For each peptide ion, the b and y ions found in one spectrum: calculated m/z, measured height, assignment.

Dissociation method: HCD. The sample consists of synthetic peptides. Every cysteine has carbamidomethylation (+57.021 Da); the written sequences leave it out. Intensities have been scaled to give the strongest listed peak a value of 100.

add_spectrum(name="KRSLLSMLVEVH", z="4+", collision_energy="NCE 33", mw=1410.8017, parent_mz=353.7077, mz=[156.08, 242.13, 255.15, 299.71, 343.22, 372.24, 384.19, 408.74, 483.26, 485.32, 596.34, 598.40, 685.44, 816.48], abundance=[100, 2, 22, 2, 9, 1, 17, 3, 14, 3, 2, 6, 8, 8], annotation=["y1", "y4++", "y2", "b5++", "b6++", "b3", "y3", "b7++", "y4", "b4", "y5", "b5", "b6", "b7"])

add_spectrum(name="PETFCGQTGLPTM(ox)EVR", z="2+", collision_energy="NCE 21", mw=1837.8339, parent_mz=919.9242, mz=[175.12, 227.10, 274.19, 328.15, 403.23, 475.22, 635.25, 748.37, 806.88, 820.33, 861.45, 918.47, 978.40, 1019.52, 1091.48, 1147.58, 1204.60, 1364.63], abundance=[8, 3, 3, 4, 3, 5, 10, 100, 15, 12, 4, 27, 3, 22, 62, 3, 14, 5], annotation=["y1", "b2", "y2", "b3", "y3", "b4", "b5", "y6", "y14++", "b7", "y7", "y8", "b9", "y9", "b10", "y10", "y11", "y12"])

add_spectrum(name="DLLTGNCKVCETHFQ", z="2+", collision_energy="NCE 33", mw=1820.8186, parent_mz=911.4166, mz=[147.08, 229.12, 294.14, 342.20, 431.20, 443.25, 532.25, 604.76, 614.31, 661.29, 661.78, 690.30, 740.82, 764.85, 774.35, 797.36, 821.32, 838.38, 902.44, 920.39, 1001.51, 1048.49, 1208.52, 1290.58, 1379.58, 1391.63, 1480.63], abundance=[27, 100, 34, 27, 31, 9, 18, 5, 3, 11, 4, 6, 14, 5, 6, 7, 23, 5, 10, 18, 9, 8, 6, 5, 8, 3, 7], annotation=["y1", "b2", "y2", "b3", "y3", "b4", "y4", "y9++", "b6", "y5", "y10++", "y11++", "y12++", "b13++", "b7", "y13++", "y6", "b14++", "b8", "y7", "b9", "y8", "y9", "b11", "y11", "b12", "y12"])

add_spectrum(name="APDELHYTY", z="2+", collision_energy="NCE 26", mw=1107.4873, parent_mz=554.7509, mz=[169.10, 182.08, 283.13, 284.12, 332.16, 413.17, 413.69, 446.19, 464.21, 519.23, 526.25, 583.25, 663.31, 696.34, 825.38, 826.37, 927.42, 940.40, 1037.46], abundance=[8, 14, 17, 4, 2, 3, 6, 4, 17, 100, 2, 6, 11, 5, 5, 12, 8, 24, 8], annotation=["b2", "y1", "y2", "b3", "b6++", "b4", "b7++", "y3", "b8++", "y8++", "b5", "y4", "b6", "y5", "y6", "b7", "b8", "y7", "y8"])

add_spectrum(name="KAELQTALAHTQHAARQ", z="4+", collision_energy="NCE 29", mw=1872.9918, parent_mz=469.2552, mz=[147.08, 200.14, 285.67, 291.66, 303.18, 316.83, 329.18, 336.19, 340.51, 371.71, 374.21, 378.20, 401.88, 406.21, 435.57, 442.27, 445.25, 474.74, 477.26, 478.25, 510.26, 515.95, 532.30, 566.80, 570.32, 582.31, 582.64, 602.32, 646.85, 652.84, 671.37, 710.37, 715.38, 716.87, 742.41, 773.42, 811.42, 855.49, 948.48, 1019.51], abundance=[2, 3, 11, 7, 3, 8, 9, 7, 8, 2, 15, 11, 9, 9, 8, 28, 24, 54, 3, 1, 71, 2, 1, 100, 18, 13, 3, 54, 4, 53, 14, 8, 1, 5, 12, 3, 13, 2, 3, 2], annotation=["y1", "b2", "b5++", "y5++", "y2", "y8+++", "b3", "b6++", "y9+++", "b7++", "y3", "y10+++", "y11+++", "y7++", "y12+++", "b4", "y4", "y8++", "b13+++", "y13+++", "y9++", "y14+++", "b10++", "y10++", "b5", "y5", "y16+++", "y11++", "b12++", "y12++", "b6", "y6", "b13++", "y13++", "b7", "y14++", "y7", "b8", "y8", "y9"])

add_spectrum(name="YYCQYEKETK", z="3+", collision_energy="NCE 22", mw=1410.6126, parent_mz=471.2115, mz=[147.11, 248.16, 327.13, 463.23, 505.30, 543.25, 582.74, 615.22, 624.78, 797.40, 925.46], abundance=[1, 9, 9, 4, 2, 100, 4, 1, 69, 3, 1], annotation=["y1", "y2", "b2", "y7++", "y4", "y8++", "b8++", "b4", "y9++", "y6", "y7"])

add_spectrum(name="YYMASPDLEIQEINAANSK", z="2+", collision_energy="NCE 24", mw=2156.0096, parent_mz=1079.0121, mz=[234.14, 327.13, 348.19, 419.22, 458.17, 490.26, 529.21, 604.30, 616.24, 717.39, 771.39, 814.91, 846.43, 850.43, 915.95, 941.41, 974.49, 1087.57, 1183.53, 1216.62, 1329.70, 1440.64, 1444.73, 1541.78, 1628.81, 1699.85, 1830.89], abundance=[7, 42, 9, 11, 29, 11, 16, 22, 27, 7, 24, 18, 9, 4, 15, 4, 27, 20, 5, 20, 4, 4, 5, 100, 25, 9, 5], annotation=["y2", "b2", "y3", "y4", "b3", "y5", "b4", "y6", "b5", "y7", "y14++", "y15++", "y8", "y16++", "y17++", "b8", "y9", "y10", "b10", "y11", "y12", "b12", "y13", "y14", "y15", "y16", "y17"])

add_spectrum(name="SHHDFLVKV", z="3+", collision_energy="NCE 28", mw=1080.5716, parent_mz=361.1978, mz=[118.09, 181.58, 225.10, 229.67, 239.10, 246.18, 312.63, 345.25, 362.16, 369.17, 429.25, 458.33, 477.18, 497.78, 605.40, 624.25, 737.34, 836.40], abundance=[37, 13, 51, 3, 28, 100, 16, 36, 31, 11, 5, 19, 62, 5, 4, 67, 42, 8], annotation=["y1", "b3++", "b2", "y4++", "b4++", "y2", "b5++", "y3", "b3", "b6++", "y7++", "y4", "b4", "y8++", "y5", "b5", "b6", "b7"])

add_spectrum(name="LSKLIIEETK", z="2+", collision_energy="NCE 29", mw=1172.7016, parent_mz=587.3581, mz=[147.11, 201.12, 248.16, 329.22, 377.20, 442.30, 487.30, 506.25, 530.82, 555.39, 619.33, 668.47, 732.41, 845.50, 926.56, 973.59, 1060.62], abundance=[27, 17, 42, 19, 10, 40, 69, 25, 48, 12, 50, 4, 85, 100, 3, 24, 18], annotation=["y1", "b2", "y2", "b3", "y3", "b4", "y8++", "y4", "y9++", "b5", "y5", "b6", "y6", "y7", "b8", "y8", "y9"])

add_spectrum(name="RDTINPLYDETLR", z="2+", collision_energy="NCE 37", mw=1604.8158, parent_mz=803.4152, mz=[175.12, 272.14, 288.20, 349.19, 373.18, 389.25, 405.73, 486.27, 518.29, 600.31, 633.32, 796.38, 810.45, 909.47, 973.51, 1006.52, 1088.54, 1120.56, 1217.58, 1233.65, 1318.63, 1334.70, 1431.71, 1449.72], abundance=[100, 26, 6, 5, 5, 30, 5, 12, 93, 63, 12, 9, 25, 6, 16, 54, 68, 21, 20, 5, 15, 26, 10, 15], annotation=["y1", "b2", "y2", "b6++", "b3", "y3", "b7++", "b4", "y4", "b5", "y5", "y6", "b7", "y7", "b8", "y8", "b9", "y9", "b10", "y10", "b11", "y11", "b12", "y12"])

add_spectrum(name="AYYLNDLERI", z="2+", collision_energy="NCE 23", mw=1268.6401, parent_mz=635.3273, mz=[132.10, 235.11, 288.20, 398.17, 417.25, 436.75, 511.26, 518.28, 530.33, 569.78, 599.81, 625.30, 645.36, 740.33, 759.40, 853.41, 872.48, 982.45, 1035.55, 1138.55], abundance=[1, 53, 12, 61, 14, 2, 12, 58, 14, 15, 11, 4, 24, 3, 100, 2, 75, 1, 81, 2], annotation=["y1", "b2", "y2", "b3", "y3", "y7++", "b4", "y8++", "y4", "b9++", "y9++", "b5", "y5", "b6", "y6", "b7", "y7", "b8", "y8", "b9"])

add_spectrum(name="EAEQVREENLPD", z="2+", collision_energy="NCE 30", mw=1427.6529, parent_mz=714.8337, mz=[201.09, 231.10, 344.18, 543.25, 599.79, 713.36, 872.41, 971.44, 1085.49, 1198.57], abundance=[2, 100, 5, 3, 3, 1, 3, 4, 15, 43], annotation=["b2", "y2", "y3", "b9++", "b10++", "b6", "y7", "b8", "b9", "b10"])

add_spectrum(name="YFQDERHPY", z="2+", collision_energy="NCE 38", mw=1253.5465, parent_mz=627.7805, mz=[182.08, 279.13, 311.14, 416.19, 546.25, 572.29, 701.34, 816.36, 839.37, 944.42, 976.43, 1091.49], abundance=[7, 100, 6, 10, 9, 10, 42, 37, 40, 43, 19, 19], annotation=["y1", "y2", "b2", "y3", "y8++", "y4", "y5", "y6", "b6", "y7", "b7", "y8"])

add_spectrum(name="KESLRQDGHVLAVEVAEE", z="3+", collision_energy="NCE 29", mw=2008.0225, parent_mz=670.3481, mz=[148.06, 173.09, 277.10, 348.14, 447.21, 526.27, 575.80, 576.80, 632.34, 667.86, 717.40, 781.92, 831.45, 866.97, 1051.53, 1150.60], abundance=[88, 12, 22, 8, 2, 7, 18, 2, 24, 52, 31, 100, 44, 43, 2, 2], annotation=["y1", "b3++", "y2", "y3", "y4", "b9++", "b10++", "y11++", "b11++", "b12++", "b13++", "b14++", "b15++", "b16++", "b9", "b10"])